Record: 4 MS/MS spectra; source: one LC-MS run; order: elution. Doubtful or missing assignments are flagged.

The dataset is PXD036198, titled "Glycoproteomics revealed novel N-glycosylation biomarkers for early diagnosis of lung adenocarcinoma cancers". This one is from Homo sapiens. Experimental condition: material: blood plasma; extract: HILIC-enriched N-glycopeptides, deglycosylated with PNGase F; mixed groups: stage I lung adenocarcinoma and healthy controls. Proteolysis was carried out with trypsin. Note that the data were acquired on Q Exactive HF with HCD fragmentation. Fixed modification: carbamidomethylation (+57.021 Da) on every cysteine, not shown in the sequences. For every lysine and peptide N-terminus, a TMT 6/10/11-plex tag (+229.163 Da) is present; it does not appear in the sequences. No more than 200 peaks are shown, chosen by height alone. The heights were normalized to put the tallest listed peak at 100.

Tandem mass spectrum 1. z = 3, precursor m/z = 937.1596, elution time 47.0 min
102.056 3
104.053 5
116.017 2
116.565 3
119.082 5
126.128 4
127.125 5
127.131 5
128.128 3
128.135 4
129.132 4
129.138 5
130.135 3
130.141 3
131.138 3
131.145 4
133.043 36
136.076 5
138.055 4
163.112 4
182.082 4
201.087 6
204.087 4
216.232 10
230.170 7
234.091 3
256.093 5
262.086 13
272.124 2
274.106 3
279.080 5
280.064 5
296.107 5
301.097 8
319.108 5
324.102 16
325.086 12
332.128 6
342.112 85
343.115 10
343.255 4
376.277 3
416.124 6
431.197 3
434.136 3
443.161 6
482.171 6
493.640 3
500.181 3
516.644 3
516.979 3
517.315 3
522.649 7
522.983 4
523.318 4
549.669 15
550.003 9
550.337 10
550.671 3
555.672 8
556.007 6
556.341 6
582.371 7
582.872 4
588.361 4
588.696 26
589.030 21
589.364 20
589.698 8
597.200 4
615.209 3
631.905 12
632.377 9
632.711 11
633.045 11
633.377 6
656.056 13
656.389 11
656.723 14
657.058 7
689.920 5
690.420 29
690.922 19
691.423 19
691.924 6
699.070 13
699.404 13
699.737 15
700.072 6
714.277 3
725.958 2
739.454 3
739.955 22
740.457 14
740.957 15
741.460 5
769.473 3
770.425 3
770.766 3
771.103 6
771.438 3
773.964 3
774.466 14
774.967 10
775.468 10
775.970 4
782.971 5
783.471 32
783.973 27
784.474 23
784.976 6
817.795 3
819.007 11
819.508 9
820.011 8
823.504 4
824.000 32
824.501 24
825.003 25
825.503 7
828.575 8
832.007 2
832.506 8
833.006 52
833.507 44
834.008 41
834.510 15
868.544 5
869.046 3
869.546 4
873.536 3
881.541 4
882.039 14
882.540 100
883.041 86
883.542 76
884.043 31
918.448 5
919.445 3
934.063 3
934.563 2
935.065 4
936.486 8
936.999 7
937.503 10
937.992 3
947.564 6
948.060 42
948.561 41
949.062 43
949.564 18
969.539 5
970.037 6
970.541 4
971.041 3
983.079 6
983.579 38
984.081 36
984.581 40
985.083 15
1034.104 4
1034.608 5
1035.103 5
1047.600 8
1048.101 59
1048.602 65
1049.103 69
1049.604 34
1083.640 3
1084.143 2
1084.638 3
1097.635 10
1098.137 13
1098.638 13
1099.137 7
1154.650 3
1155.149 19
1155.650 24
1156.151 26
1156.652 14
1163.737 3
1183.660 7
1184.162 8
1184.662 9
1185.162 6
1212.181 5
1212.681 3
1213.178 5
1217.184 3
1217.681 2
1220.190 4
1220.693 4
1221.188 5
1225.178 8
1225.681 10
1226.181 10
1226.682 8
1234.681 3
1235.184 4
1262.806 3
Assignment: LAGKPTHINVSVVM[Oxidation]AEADGTCY via the M+2 peak
Assignment confidence: 0.70
Next best: LAGKPTHIN[Deamidated]VSVVM[Oxidation]AEADGTCY via the M+1 peak (confidence 0.10)
Annotation (first sequence): 102.056 is immonium E, 104.053 is immonium M, 126.128 is reporter, 127.125 is reporter, 127.131 is reporter, 128.128 is reporter, 128.135 is reporter, 129.132 is reporter, 129.138 is reporter, 130.135 is reporter, 130.141 is reporter, 131.138 is reporter, 131.145 is reporter, 133.043 is immonium C(cam), 136.076 is immonium Y, 182.082 is y1+, 230.170 is cleaved tag, 324.102 is y2-H2O+, 342.112 is y2+, 343.115 is y2+ isotope, 343.255 is b1+, 443.161 is y3+, 482.171 is y4-H2O+, 500.181 is y4+, 582.371 is b7++, 582.872 is b7++ isotope, 597.200 is y5-H2O+, 615.209 is y5+, 828.575 is b4+, 936.486 is precursor+++, 1154.650 is b18++, 1155.149 is b18++ isotope, 1155.650 is b18++ 2nd isotope, 1156.151 is b18++ 3rd isotope, 1163.737 is b7+, 1225.178 is b20-NH3++, 1225.681 is b20-NH3++ isotope, 1226.181 is b20-NH3++ 2nd isotope, 1226.682 is b20-NH3++ 3rd isotope

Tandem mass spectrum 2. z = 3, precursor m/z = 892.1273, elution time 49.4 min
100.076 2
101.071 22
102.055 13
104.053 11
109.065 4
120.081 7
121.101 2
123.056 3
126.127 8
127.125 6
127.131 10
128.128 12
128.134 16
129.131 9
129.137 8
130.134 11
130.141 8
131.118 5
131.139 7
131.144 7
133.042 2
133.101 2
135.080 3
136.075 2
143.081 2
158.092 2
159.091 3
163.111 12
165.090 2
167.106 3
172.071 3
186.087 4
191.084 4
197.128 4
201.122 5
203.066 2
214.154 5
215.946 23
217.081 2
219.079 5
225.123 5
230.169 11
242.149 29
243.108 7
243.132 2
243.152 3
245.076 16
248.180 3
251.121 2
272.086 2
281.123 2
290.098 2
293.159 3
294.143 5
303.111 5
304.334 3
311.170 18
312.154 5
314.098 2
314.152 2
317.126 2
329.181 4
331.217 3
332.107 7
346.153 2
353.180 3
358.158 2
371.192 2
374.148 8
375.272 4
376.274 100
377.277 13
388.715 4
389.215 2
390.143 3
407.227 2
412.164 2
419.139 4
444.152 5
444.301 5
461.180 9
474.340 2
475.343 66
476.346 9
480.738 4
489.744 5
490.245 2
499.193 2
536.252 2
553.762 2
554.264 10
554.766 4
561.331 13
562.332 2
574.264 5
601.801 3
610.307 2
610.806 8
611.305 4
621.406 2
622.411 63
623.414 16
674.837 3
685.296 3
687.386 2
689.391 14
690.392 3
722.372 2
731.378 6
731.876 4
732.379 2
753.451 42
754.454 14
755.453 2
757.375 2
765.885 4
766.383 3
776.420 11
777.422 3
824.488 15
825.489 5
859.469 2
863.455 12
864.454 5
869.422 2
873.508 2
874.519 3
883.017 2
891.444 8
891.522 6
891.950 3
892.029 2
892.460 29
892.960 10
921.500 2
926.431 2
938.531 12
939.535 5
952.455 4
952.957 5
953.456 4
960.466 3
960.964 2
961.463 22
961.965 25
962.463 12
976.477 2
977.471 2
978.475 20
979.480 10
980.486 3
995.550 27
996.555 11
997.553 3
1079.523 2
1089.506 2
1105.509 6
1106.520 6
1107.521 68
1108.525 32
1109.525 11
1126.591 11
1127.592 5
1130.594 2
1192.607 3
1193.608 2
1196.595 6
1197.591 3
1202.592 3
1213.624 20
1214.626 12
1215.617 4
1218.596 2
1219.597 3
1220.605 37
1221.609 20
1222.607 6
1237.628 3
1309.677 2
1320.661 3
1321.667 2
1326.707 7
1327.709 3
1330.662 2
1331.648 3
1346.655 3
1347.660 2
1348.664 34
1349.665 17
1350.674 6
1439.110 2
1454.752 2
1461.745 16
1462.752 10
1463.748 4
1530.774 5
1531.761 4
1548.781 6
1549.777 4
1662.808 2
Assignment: TLN[Deamidated]QSSDELQLSMGNAMFVK via the M+2 peak
Assignment confidence: 0.70
Next best: TLNQ[Deamidated]SSDELQLSMGNAMFVK via the M+2 peak (confidence 0.15)
Annotation (first sequence): 101.071 is immonium Q, 102.055 is immonium E, 104.053 is immonium M, 120.081 is immonium F, 126.127 is reporter, 127.125 is reporter, 127.131 is reporter, 128.128 is reporter, 128.134 is reporter, 129.131 is reporter, 129.137 is reporter, 130.134 is reporter, 130.141 is reporter, 131.139 is reporter, 131.144 is reporter, 230.169 is cleaved tag, 243.108 is internal GNA, 272.086 is internal SSD-H2O, 290.098 is internal SSD, 303.111 is internal MGN, 311.170 is internal QLS-H2O, 314.098 is internal SDE-H2O, 317.126 is internal NAM, 329.181 is internal QLS, 331.217 is b1+, 332.107 is internal SDE, 353.180 is internal ELQ-H2O, 358.158 is internal DEL, 371.192 is internal ELQ, 374.148 is internal MGNA, 376.274 is y1+, 377.277 is y1+ isotope, 390.143 is internal SMGN, 419.139 is internal SSDE, 444.301 is b2+, 475.343 is y2+, 476.346 is y2+ isotope, 622.411 is y3+, 623.414 is y3+ isotope, 687.386 is b4+, 753.451 is y4+, 754.454 is y4+ isotope, 755.453 is y4+ 2nd isotope, 824.488 is y5+, 825.489 is y5+ isotope, 921.500 is y6-NH3+, 938.531 is y6+, 939.535 is y6+ isotope, 976.477 is b7+, 977.471 is b7+ isotope, 978.475 is b7+ 2nd isotope, 979.480 is b7+ 3rd isotope, 995.550 is y7+, 996.555 is y7+ isotope, 997.553 is y7+ 2nd isotope, 1105.509 is b8+, 1106.520 is b8+ isotope, 1107.521 is b8+ 2nd isotope, 1108.525 is b8+ 3rd isotope, 1126.591 is y8+, 1127.592 is y8+ isotope, 1196.595 is y9-NH3+, 1197.591 is y9-NH3+ isotope, 1213.624 is y9+, 1214.626 is y9+ isotope, 1218.596 is b9+, 1219.597 is b9+ isotope, 1220.605 is b9+ 2nd isotope, 1221.609 is b9+ 3rd isotope, 1309.677 is y10-NH3+, 1326.707 is y10+, 1327.709 is y10+ isotope, 1346.655 is b10+, 1347.660 is b10+ isotope, 1348.664 is b10+ 2nd isotope, 1349.665 is b10+ 3rd isotope

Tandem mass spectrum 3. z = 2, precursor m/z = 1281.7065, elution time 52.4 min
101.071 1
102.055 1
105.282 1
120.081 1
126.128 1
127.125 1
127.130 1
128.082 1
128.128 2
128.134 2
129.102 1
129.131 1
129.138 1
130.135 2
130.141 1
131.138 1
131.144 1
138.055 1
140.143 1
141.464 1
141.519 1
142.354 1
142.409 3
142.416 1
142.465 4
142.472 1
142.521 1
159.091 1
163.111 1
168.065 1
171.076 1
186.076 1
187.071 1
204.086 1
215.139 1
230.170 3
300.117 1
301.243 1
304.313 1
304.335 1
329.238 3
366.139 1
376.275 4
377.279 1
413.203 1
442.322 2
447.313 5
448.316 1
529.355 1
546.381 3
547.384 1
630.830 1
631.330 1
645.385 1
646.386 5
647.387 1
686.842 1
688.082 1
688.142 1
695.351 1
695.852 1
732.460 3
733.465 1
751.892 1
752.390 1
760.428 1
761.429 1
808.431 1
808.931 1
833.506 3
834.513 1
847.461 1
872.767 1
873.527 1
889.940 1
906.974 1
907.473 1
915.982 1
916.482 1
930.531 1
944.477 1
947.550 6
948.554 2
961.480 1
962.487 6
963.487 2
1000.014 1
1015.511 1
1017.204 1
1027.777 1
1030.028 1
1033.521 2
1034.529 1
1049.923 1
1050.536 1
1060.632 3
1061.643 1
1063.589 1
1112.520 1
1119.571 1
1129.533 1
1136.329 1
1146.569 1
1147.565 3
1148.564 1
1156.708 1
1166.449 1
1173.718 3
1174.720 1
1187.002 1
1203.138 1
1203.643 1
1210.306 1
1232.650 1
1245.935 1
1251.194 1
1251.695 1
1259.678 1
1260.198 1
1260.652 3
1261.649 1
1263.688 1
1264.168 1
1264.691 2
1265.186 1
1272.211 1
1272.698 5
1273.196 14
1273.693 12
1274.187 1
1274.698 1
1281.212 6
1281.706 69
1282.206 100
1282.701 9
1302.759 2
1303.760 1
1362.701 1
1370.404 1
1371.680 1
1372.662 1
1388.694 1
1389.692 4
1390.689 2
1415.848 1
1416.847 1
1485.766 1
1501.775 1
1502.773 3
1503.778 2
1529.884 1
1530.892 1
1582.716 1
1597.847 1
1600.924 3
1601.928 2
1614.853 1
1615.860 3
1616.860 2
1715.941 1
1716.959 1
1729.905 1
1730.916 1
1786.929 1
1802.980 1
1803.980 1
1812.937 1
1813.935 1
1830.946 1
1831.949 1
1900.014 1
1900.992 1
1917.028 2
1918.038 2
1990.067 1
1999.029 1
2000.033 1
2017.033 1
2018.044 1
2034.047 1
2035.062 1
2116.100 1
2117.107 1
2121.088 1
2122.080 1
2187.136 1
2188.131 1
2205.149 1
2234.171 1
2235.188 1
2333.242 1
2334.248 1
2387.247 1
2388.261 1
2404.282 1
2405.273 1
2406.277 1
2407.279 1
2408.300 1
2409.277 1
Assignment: VLSN[Deamidated]NSDANLELINTWVAK via the M+2 peak
Assignment confidence: 0.60
Next best: VLSNN[Deamidated]SDANLELINTWVAK via the M+2 peak (confidence 0.25); VLSNNSDANLELINTWVAK via the M+3 peak (confidence 0.05)
Annotation (first sequence): 102.055 is immonium E, 126.128 is reporter, 127.125 is reporter, 127.130 is reporter, 128.128 is reporter, 128.134 is reporter, 129.131 is reporter, 129.138 is reporter, 130.135 is reporter, 130.141 is reporter, 131.138 is reporter, 131.144 is reporter, 159.091 is immonium W, 230.170 is cleaved tag, 301.243 is a1+, 329.238 is b1+, 376.275 is y1+, 377.279 is y1+ isotope, 442.322 is b2+, 447.313 is y2+, 448.316 is y2+ isotope, 529.355 is b3+, 546.381 is y3+, 547.384 is y3+ isotope, 732.460 is y4+, 733.465 is y4+ isotope, 833.506 is y5+, 834.513 is y5+ isotope, 930.531 is y6-NH3+, 947.550 is y6+, 948.554 is y6+ isotope, 1060.632 is y7+, 1061.643 is y7+ isotope, 1173.718 is y8+, 1174.720 is y8+ isotope, 1302.759 is y9+, 1303.760 is y9+ isotope, 1415.848 is y10+, 1416.847 is y10+ isotope, 1529.884 is y11+, 1530.892 is y11+ isotope, 1600.924 is y12+, 1601.928 is y12+ isotope, 1715.941 is y13+, 1716.959 is y13+ isotope, 1802.980 is y14+, 1803.980 is y14+ isotope, 1900.014 is y15-NH3+, 1917.028 is y15+, 1918.038 is y15+ isotope

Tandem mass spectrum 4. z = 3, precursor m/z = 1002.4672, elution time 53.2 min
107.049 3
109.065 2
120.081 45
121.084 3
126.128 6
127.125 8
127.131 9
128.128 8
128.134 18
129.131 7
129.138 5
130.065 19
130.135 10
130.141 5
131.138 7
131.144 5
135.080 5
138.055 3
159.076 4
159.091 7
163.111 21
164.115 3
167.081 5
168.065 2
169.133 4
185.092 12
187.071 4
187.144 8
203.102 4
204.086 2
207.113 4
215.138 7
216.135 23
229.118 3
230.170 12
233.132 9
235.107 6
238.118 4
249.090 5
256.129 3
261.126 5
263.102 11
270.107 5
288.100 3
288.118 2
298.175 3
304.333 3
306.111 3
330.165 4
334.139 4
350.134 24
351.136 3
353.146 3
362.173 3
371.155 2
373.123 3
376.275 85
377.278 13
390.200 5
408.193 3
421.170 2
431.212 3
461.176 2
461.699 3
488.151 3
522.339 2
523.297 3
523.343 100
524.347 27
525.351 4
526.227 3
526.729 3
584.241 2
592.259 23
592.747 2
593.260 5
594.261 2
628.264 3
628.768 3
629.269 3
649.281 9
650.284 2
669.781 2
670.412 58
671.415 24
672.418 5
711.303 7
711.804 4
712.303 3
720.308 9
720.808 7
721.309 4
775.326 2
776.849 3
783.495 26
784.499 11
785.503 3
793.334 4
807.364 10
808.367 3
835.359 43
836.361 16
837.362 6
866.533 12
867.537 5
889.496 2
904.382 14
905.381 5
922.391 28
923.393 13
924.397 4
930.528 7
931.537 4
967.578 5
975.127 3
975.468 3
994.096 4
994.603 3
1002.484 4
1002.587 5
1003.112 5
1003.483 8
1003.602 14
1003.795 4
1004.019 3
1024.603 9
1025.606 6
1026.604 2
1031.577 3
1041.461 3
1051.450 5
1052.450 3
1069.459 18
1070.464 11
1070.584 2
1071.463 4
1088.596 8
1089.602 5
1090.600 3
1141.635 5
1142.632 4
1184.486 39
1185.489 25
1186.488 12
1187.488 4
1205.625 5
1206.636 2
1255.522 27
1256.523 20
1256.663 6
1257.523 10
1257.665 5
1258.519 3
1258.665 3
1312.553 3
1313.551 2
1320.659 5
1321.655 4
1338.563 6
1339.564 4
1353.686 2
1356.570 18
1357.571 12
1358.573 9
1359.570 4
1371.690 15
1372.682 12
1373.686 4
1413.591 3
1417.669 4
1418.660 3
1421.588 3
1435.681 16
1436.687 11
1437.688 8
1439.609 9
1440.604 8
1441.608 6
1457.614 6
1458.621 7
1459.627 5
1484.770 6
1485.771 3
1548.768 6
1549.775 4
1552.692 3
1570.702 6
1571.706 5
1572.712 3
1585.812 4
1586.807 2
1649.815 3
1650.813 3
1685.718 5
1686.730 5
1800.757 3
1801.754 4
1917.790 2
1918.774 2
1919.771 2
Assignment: CSDGWSFDATTLDDN[Deamidated]GTM[Oxidation]LFFK via the M+2 peak
Assignment confidence: 0.80
Next best: CSDGWSFDATTLDDNGTM[Oxidation]LFFK via the M+3 peak (confidence 0.10)
Annotation (first sequence): 120.081 is immonium F, 121.084 is immonium F isotope, 126.128 is reporter, 127.125 is reporter, 127.131 is reporter, 128.128 is reporter, 128.134 is reporter, 129.131 is reporter, 129.138 is reporter, 130.135 is reporter, 130.141 is reporter, 131.138 is reporter, 131.144 is reporter, 159.076 is internal GT, 159.091 is immonium W, 185.092 is internal TT-H2O, 187.071 is internal DA, 187.144 is internal TL-CO, 203.102 is internal TT, 207.113 is internal SF-CO, 215.138 is internal TL, 229.118 is internal LD, 230.170 is cleaved tag, 233.132 is internal M[Oxidation]L-CO, 235.107 is internal SF, 249.090 is internal TM[Oxidation], 261.126 is internal M[Oxidation]L, 263.102 is internal FD, 270.107 is internal DAT-H2O, 288.100 is internal GTM[Oxidation]-H2O, 288.118 is internal DAT, 306.111 is internal GTM[Oxidation], 330.165 is internal TLD, 334.139 is internal FDA, 350.134 is internal SFD, 351.136 is internal SFD isotope, 362.173 is internal TM[Oxidation]L, 376.275 is y1+, 377.278 is y1+ isotope, 390.200 is b1+, 408.193 is internal M[Oxidation]LF, 421.170 is internal SFDA, 431.212 is internal TTLD, 523.343 is y2+, 524.347 is y2+ isotope, 525.351 is y2+ 2nd isotope, 592.259 is b3+, 593.260 is b3+ isotope, 594.261 is b3+ 2nd isotope, 649.281 is b4+, 650.284 is b4+ isotope, 670.412 is y3+, 671.415 is y3+ isotope, 672.418 is y3+ 2nd isotope, 783.495 is y4+, 784.499 is y4+ isotope, 785.503 is y4+ 2nd isotope, 807.364 is a5+, 808.367 is a5+ isotope, 835.359 is b5+, 836.361 is b5+ isotope, 837.362 is b5+ 2nd isotope, 866.533 is y5-CH4SO+, 867.537 is y5-CH4SO+ isotope, 904.382 is b6-H2O+, 905.381 is b6-H2O+ isotope, 922.391 is b6+, 923.393 is b6+ isotope, 924.397 is b6+ 2nd isotope, 930.528 is y5+, 931.537 is y5+ isotope, 967.578 is y6-CH4SO+, 1024.603 is y7-CH4SO+, 1025.606 is y7-CH4SO+ isotope, 1026.604 is y7-CH4SO+ 2nd isotope, 1031.577 is y6+, 1041.461 is a7+, 1051.450 is b7-H2O+, 1052.450 is b7-H2O+ isotope, 1069.459 is b7+, 1070.464 is b7+ isotope, 1070.584 is y7-H2O+, 1071.463 is b7+ 2nd isotope, 1088.596 is y7+, 1089.602 is y7+ isotope, 1090.600 is y7+ 2nd isotope, 1184.486 is b8+, 1185.489 is b8+ isotope, 1186.488 is b8+ 2nd isotope, 1187.488 is b8+ 3rd isotope, 1255.522 is b9+, 1256.523 is b9+ isotope, 1257.523 is b9+ 2nd isotope, 1258.519 is b9+ 3rd isotope, 1338.563 is b10-H2O+, 1339.564 is b10-H2O+ isotope, 1356.570 is b10+, 1357.571 is b10+ isotope, 1358.573 is b10+ 2nd isotope, 1359.570 is b10+ 3rd isotope, 1439.609 is b11-H2O+, 1440.604 is b11-H2O+ isotope, 1441.608 is b11-H2O+ 2nd isotope, 1457.614 is b11+, 1458.621 is b11+ isotope, 1459.627 is b11+ 2nd isotope, 1552.692 is b12-H2O+, 1570.702 is b12+, 1571.706 is b12+ isotope, 1572.712 is b12+ 2nd isotope, 1685.718 is b13+, 1686.730 is b13+ isotope, 1800.757 is b14+, 1801.754 is b14+ isotope